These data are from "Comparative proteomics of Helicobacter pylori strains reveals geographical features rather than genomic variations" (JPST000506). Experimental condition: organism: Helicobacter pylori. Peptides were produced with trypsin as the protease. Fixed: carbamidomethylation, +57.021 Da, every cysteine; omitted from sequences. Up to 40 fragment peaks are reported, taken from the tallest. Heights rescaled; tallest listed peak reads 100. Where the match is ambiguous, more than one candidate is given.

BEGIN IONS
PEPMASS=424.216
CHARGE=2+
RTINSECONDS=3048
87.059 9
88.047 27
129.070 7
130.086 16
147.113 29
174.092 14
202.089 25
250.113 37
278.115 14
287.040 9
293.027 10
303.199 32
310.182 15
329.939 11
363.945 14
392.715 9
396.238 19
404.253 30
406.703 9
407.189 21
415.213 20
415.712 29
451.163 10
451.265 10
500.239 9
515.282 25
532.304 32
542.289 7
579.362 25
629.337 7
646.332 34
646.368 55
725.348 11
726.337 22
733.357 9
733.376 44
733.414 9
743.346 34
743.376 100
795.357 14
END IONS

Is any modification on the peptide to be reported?
No reportable modification.

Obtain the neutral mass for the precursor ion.
With 1.00728 as the proton mass, (m/z − 1.00728) × 2 = 846.417 Da.

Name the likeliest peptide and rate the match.
NSNQTGVK - 95%

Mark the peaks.
y1-17 130.09, y1 147.11, y3 303.20, y4 404.25, p-18^2+ 415.21, y5-17 515.28, y5 532.30, y7 733.38

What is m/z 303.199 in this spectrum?
mz=303.199; ion=y3; description=the last 3 residues (GVK), charge 1+

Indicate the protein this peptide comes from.
Flagellin (AA973_03590, A0A1A9HAX2, Helicobacter pylori), residues 224 to 231 (shared; other genes: 2).